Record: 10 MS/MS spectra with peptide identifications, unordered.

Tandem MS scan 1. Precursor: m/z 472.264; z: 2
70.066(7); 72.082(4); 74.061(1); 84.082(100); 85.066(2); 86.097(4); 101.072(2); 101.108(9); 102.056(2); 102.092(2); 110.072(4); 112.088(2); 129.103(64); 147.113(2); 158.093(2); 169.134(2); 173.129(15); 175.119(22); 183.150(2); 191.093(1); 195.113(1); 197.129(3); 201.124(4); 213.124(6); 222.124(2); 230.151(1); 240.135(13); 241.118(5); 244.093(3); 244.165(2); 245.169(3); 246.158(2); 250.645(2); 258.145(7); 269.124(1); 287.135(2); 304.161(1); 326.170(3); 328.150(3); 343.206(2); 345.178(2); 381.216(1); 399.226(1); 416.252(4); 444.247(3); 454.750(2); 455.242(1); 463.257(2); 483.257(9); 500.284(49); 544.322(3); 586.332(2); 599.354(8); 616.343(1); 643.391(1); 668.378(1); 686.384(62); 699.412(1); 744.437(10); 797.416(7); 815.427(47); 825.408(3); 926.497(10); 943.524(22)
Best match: KESVPVER
Estimated confidence: secure, 99%
Formula: C40H70N12O14
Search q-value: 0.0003
Species: Streptomyces rimosus
Observed mass: 942.513 Da
Identified fragments:
70.066: immonium P
72.082: immonium V
84.082: immonium K-NH3
101.108: a1
102.056: immonium E
112.088: immonium R-NH3
158.093: y1-NH3
169.134: internal VP-CO
175.119: y1
197.129: internal VP
230.151: a2
240.135: b2-H2O
241.118: b2-NH3
250.645: y4^2+
258.145: b2
287.135: y2-NH3
304.161: y2
326.170: internal PVE
328.150: b3-NH3
345.178: b3
416.252: a4
444.247: b4
463.257: precursor-H2O^2+
483.257: y4-NH3
500.284: y4
599.354: y5
668.378: y6-H2O
686.384: y6
797.416: y7-H2O
815.427: y7
943.524: precursor

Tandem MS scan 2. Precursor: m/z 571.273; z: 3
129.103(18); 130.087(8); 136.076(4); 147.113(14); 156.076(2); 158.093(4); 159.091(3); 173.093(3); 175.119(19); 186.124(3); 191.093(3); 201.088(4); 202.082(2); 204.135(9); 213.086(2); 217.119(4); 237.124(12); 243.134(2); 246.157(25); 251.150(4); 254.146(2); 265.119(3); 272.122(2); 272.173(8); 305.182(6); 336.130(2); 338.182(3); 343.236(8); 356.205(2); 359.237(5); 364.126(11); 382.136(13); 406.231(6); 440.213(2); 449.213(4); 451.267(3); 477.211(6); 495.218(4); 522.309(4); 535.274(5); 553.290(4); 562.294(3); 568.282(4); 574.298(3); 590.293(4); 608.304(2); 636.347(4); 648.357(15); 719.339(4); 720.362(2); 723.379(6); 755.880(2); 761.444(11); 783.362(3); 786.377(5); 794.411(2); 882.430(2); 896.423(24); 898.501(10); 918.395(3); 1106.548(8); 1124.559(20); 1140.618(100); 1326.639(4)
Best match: TYAGHSTAEASNALYR
Estimated confidence: probable, 90%
Formula: C73H110N22O26
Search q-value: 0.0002
Species: Streptomyces rimosus
Observed mass: 1710.797 Da
Identified fragments:
136.076: immonium Y
158.093: y1-NH3
175.119: y1
237.124: a2
265.119: b2
338.182: y2
451.267: y3
495.218: b10^2+
522.309: y4
636.347: y5
723.379: y6
794.411: y7
918.395: b9

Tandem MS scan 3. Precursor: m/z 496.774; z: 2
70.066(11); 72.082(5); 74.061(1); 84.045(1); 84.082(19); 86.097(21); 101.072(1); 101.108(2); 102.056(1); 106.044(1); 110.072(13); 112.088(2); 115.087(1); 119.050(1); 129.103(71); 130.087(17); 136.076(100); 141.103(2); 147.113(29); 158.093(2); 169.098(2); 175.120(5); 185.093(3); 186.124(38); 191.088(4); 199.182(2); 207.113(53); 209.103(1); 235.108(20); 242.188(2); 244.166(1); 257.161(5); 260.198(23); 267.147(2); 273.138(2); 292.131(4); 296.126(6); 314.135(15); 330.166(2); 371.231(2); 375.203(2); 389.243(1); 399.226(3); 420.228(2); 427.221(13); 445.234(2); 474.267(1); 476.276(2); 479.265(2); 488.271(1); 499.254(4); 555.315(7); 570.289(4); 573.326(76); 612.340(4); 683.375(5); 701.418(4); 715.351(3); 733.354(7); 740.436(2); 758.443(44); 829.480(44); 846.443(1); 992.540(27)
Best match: YAGKPSELK
Estimated confidence: secure, 99%
Formula: C45H73N11O14
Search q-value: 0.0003
Species: Streptomyces rimosus
Observed mass: 991.533 Da
Identified fragments:
70.066: immonium P
84.045: immonium E-H2O
84.082: immonium K-NH3
86.097: immonium L/I
101.108: immonium K
102.056: immonium E
129.103: y1-H2O
130.087: y1-NH3
136.076: immonium Y
147.113: y1
185.093: internal PS
186.124: internal GK
207.113: a2
235.108: b2
242.188: y2-H2O
257.161: internal AGK
260.198: y2
292.131: b3
296.126: internal PSE-H2O
314.135: internal PSE
330.166: internal SEL
371.231: y3-H2O
389.243: y3
420.228: b4
427.221: internal PSEL
476.276: y4
555.315: y5-H2O
573.326: y5
701.418: y6
733.354: b7
740.436: y7-H2O
758.443: y7
829.480: y8
846.443: b8
992.540: precursor

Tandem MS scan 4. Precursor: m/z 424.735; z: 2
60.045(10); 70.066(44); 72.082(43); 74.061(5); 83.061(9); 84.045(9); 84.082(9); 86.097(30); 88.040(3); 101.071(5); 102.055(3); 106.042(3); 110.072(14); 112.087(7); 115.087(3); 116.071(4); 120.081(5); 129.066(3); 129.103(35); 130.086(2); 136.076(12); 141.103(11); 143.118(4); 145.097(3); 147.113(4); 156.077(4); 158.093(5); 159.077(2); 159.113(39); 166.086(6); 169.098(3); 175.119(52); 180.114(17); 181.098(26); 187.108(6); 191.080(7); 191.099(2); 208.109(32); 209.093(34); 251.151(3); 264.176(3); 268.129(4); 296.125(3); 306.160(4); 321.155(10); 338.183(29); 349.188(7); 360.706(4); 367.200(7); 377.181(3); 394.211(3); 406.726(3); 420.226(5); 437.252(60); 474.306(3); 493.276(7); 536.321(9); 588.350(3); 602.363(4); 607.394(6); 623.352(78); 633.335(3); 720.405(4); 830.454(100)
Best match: QPSVVYR
Estimated confidence: secure, 99%
Formula: C38H61N11O11
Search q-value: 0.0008
Species: Streptomyces rimosus
Observed mass: 847.455 Da
Identified fragments:
60.045: immonium S
70.066: immonium P
72.082: immonium V
84.045: immonium Q-NH3
101.071: a1
112.087: immonium R-NH3
136.076: immonium Y
158.093: y1-NH3
159.113: internal SV-CO
169.098: internal SV-H2O
175.119: y1
187.108: internal SV
208.109: b2-H2O
209.093: b2-NH3
296.125: b3-NH3
321.155: y2-NH3
338.183: y2
360.706: y6^2+
394.211: b4-H2O
420.226: y3-NH3
437.252: y3
493.276: b5-H2O
536.321: y4
623.352: y5
720.405: y6

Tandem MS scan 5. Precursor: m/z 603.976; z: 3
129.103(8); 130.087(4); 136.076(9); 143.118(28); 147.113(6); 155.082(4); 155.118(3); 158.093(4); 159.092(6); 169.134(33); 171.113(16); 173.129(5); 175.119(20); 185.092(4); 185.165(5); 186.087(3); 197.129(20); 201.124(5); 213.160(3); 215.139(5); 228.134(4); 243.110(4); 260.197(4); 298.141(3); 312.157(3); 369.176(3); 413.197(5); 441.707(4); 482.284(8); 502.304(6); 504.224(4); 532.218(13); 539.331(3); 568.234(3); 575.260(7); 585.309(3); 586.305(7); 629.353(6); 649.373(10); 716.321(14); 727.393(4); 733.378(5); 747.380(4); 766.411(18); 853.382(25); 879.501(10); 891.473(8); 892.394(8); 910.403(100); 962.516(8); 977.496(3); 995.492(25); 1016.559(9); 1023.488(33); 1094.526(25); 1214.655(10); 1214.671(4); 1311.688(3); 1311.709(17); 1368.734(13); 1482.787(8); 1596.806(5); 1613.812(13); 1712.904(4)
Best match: AVESINSFANQFNQIK
Estimated confidence: probable, 90%
Formula: C80H124N22O26
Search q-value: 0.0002
Species: Streptomyces rimosus
Observed mass: 1808.906 Da
Identified fragments:
129.103: y1-H2O
130.087: y1-NH3
143.118: a2
147.113: y1
171.113: b2
260.197: y2
369.176: b4-H2O
502.304: y4
649.373: y5
747.380: y13-NH3^2+
891.473: y7
962.516: y8

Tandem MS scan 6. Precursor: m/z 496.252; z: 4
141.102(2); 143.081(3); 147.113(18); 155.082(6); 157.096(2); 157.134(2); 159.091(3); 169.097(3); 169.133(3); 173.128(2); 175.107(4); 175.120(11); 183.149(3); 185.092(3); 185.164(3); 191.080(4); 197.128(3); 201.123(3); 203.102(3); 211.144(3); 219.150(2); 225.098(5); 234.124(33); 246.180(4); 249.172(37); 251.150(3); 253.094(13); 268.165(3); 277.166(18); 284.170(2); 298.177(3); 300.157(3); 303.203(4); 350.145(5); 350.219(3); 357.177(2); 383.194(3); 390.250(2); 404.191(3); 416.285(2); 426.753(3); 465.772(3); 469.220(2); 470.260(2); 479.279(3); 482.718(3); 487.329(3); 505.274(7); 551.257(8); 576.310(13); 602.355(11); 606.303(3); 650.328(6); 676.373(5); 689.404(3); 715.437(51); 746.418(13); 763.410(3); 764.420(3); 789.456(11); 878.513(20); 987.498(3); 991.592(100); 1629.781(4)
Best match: AALPGFVDSHSHLVFGGDR
Estimated confidence: probable, 90%
Formula: C89H132N26O26
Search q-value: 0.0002
Species: Streptomyces rimosus
Observed mass: 1980.979 Da
Identified fragments:
143.081: b2
175.120: y1
404.191: y4
551.257: y5
606.303: y11^2+
650.328: y6
763.410: y7
987.498: y9
1629.781: y15

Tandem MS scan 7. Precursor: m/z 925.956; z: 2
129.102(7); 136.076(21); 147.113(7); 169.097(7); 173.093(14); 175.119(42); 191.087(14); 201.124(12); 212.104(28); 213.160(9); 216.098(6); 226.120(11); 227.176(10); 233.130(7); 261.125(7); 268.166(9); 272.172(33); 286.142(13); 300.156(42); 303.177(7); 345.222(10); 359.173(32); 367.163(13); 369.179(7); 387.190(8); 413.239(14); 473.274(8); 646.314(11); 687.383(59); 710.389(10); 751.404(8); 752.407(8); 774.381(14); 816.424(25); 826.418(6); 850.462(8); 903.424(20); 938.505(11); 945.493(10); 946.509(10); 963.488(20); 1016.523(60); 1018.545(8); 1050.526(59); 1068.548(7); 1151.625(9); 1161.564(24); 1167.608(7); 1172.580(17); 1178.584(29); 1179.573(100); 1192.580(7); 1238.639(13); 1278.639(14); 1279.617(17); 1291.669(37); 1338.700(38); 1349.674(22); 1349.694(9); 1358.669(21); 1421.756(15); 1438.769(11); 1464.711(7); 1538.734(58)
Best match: NSPNFLQSFEPSSIQR
Estimated confidence: secure, 99%
Formula: C81H123N23O27
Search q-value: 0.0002
Species: Streptomyces rimosus
Observed mass: 1849.897 Da
Identified fragments:
175.119: y1
303.177: y2
359.173: internal PNF
687.383: y6
816.424: y7
963.488: y8
1050.526: y9
1161.564: y10-NH3
1178.584: y10
1291.669: y11

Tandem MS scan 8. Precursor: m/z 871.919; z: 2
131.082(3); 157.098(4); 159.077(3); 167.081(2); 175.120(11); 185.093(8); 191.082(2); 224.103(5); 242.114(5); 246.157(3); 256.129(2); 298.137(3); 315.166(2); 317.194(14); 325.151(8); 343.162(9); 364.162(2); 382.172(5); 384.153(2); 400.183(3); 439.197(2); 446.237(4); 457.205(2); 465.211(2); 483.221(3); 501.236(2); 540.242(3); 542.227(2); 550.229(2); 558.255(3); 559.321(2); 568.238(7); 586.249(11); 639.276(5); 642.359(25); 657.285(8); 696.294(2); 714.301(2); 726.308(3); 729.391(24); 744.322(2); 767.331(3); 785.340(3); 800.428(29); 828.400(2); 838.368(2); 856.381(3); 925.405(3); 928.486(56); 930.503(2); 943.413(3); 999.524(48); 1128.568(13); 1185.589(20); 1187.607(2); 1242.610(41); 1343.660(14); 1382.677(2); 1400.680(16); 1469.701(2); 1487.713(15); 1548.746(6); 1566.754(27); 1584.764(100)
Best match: SAPSGTGGEAGAASPVEAAR
Estimated confidence: secure, 99%
Formula: C70H115N23O29
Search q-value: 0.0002
Species: Streptomyces rimosus
Observed mass: 1741.823 Da
Identified fragments:
131.082: a2
157.098: internal PS-CO
159.077: b2
167.081: internal PS-H2O
175.120: y1
185.093: internal PS
224.103: internal PSG-H2O
242.114: internal PSG
246.157: y2
256.129: b3
315.166: a4
317.194: y3
325.151: b4-H2O
343.162: b4
382.172: b5-H2O
400.183: b5
446.237: y4
457.205: internal PSGTGG
483.221: b6-H2O
501.236: b6
540.242: b7-H2O
558.255: b7
642.359: y6
726.308: b9-H2O
729.391: y7
744.322: b9
800.428: y8
828.400: y19^2+
925.405: b12-H2O
928.486: y10
943.413: b12
999.524: y11
1128.568: y12
1185.589: y13
1242.610: y14
1343.660: y15
1382.677: y16-H2O
1400.680: y16
1469.701: y17-H2O
1487.713: y17
1566.754: y18-H2O
1584.764: y18

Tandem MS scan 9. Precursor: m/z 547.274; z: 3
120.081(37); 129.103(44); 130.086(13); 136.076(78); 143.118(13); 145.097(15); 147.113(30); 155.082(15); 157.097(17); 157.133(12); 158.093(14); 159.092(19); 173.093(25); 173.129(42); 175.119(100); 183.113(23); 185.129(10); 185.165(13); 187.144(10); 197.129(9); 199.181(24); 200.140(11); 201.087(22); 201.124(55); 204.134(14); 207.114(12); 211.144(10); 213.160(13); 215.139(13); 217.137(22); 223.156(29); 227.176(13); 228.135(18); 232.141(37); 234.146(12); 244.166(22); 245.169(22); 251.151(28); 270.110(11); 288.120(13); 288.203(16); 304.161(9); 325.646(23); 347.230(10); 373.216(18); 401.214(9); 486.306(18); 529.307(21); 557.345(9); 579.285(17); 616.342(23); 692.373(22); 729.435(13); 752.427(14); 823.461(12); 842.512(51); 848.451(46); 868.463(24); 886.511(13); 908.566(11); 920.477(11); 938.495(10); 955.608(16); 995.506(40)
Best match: EVADAHMVETALTPR
Estimated confidence: probable, 90%
Formula: C69H114N20O24S
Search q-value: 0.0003
Species: Streptomyces rimosus
Observed mass: 1638.800 Da
Identified fragments:
158.093: y1-NH3
175.119: y1
201.124: a2
373.216: y3
486.306: y4
557.345: y5
886.511: y8

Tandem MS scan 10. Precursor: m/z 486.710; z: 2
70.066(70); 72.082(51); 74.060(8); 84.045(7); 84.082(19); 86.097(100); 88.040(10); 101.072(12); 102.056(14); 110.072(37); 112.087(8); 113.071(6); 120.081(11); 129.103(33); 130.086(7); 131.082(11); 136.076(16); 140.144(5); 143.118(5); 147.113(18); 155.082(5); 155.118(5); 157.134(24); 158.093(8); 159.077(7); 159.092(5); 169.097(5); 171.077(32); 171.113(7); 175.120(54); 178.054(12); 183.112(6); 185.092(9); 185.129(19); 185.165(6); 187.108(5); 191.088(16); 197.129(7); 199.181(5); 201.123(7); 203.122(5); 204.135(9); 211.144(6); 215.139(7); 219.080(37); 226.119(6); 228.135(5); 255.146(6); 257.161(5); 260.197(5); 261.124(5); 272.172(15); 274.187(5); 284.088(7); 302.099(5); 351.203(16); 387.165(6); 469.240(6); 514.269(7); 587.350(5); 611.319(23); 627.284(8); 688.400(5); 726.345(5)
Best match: DMDPYFGK
Estimated confidence: secure, 99%
Formula: C44H61N9O14S
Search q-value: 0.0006
Species: Streptomyces rimosus
Observed mass: 971.405 Da
Identified fragments:
70.066: immonium P
84.082: immonium K-NH3
88.040: a1
120.081: immonium F
129.103: y1-H2O
130.086: y1-NH3
136.076: immonium Y
147.113: y1
187.108: y2-NH3
204.135: y2
219.080: a2
351.203: y3
514.269: y4
611.319: y5
726.345: y6

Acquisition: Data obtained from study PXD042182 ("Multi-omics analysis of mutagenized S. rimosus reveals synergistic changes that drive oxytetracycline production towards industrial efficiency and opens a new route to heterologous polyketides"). The analysed material came from Streptomyces rimosus subsp. rimosus. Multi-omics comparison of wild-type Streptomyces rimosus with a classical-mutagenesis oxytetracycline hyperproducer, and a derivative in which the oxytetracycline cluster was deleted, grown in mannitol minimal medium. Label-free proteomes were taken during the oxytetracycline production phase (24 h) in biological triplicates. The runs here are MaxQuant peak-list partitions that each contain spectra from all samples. Protease used: trypsin. Acquisition instrument: Q Exactive HF. Note that fragments of known charge are reported as if singly charged.